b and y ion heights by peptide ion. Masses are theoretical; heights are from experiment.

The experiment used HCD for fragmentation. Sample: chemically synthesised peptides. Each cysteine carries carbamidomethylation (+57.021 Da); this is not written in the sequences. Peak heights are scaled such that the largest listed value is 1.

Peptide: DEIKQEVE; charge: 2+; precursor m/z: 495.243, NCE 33
148.060/1.000 y1,
245.077/0.690 b2,
247.129/0.160 y2,
307.661/0.010 b5++,
358.161/0.100 b3,
372.182/0.050 b6++,
486.256/0.050 b4,
504.230/0.030 y4,
614.314/0.170 b5,
632.325/0.190 y5,
743.357/0.450 b6,
745.409/0.120 y6,
842.425/0.040 b7

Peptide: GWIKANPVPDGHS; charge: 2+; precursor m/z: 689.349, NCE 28
106.050/0.020 y1,
243.109/0.110 y2,
244.108/0.600 b2,
300.130/0.150 y3,
357.192/0.160 b3,
415.157/0.040 y4,
485.287/0.060 b4,
511.257/0.240 y10++,
512.210/1.000 y5,
556.324/0.250 b5,
567.799/0.240 y11++,
568.298/0.100 b11++,
636.828/0.150 b12++,
660.838/0.030 y12++,
670.367/0.250 b6,
708.331/0.410 y7,
822.374/0.250 y8,
866.488/0.340 b8,
893.411/0.290 y9,
1021.506/0.230 y10,
1078.568/0.080 b10,
1134.590/0.040 y11,
1135.589/0.080 b11

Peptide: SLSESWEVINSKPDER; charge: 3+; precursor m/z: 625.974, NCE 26
175.119/0.020 y1,
201.123/0.200 b2,
288.155/0.040 b3,
304.162/0.090 y2,
423.209/0.020 y7++,
479.751/0.020 y8++,
516.241/0.090 y4,
529.285/0.040 y9++,
593.807/0.080 y10++,
644.336/0.030 y5,
686.846/0.120 y11++,
730.362/0.250 y12++,
731.368/0.070 y6,
794.884/0.140 y13++,
838.400/1.000 y14++,
845.411/0.080 y7,
958.495/0.060 y8,
1057.564/0.030 y9,
1186.606/0.020 y10

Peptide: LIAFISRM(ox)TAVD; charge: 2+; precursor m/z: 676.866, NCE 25
134.045/0.040 y1,
227.175/1.000 b2,
233.113/0.730 y2,
298.213/0.630 b3,
304.150/0.080 y3,
405.198/0.030 y4,
445.281/0.430 b4,
454.729/0.040 y8++,
474.770/0.060 b8++,
525.294/0.460 b9++,
528.263/0.030 y9++,
552.233/0.020 y5,
558.365/0.120 b5,
560.813/0.510 b10++,
563.782/0.090 y10++,
610.347/0.190 b11++,
620.324/0.020 y11++,
708.334/0.130 y6,
795.367/0.550 y7,
801.498/0.080 b7,
908.451/0.450 y8,
948.534/0.080 b8,
1049.581/0.190 b9,
1055.519/0.430 y9,
1120.618/0.910 b10,
1126.556/0.990 y10,
1219.687/0.020 b11,
1239.640/0.030 y11

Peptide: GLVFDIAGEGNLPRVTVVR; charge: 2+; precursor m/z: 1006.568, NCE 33
175.119/0.308 y1,
270.181/0.154 b3,
555.841/0.385 y10++,
740.933/1.000 y14++

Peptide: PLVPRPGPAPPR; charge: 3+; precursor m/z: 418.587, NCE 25
175.119/0.010 y1,
211.144/0.310 b2,
310.213/0.060 b3,
369.224/0.020 y3,
472.775/0.920 y9++,
522.309/1.000 y10++,
578.851/0.720 y11++,
691.389/0.040 y7

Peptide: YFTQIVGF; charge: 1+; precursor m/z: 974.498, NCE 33
166.086/0.050 y1,
223.108/0.070 y2,
311.139/1.000 b2,
322.176/0.050 y3,
412.187/0.440 b3,
540.245/0.530 b4,
653.329/0.300 b5,
752.398/0.050 b6

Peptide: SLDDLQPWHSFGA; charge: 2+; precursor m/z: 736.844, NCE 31
147.076/0.080 y2,
201.123/0.430 b2,
294.145/0.040 y3,
316.150/0.180 b3,
431.177/0.400 b4,
518.236/0.310 y5,
544.261/0.190 b5,
672.320/0.100 b6,
692.320/0.030 b12++,
704.315/0.070 y6,
801.368/1.000 y7,
929.426/0.060 y8,
1042.510/0.090 y9,
1157.537/0.060 y10,
1272.564/0.180 y11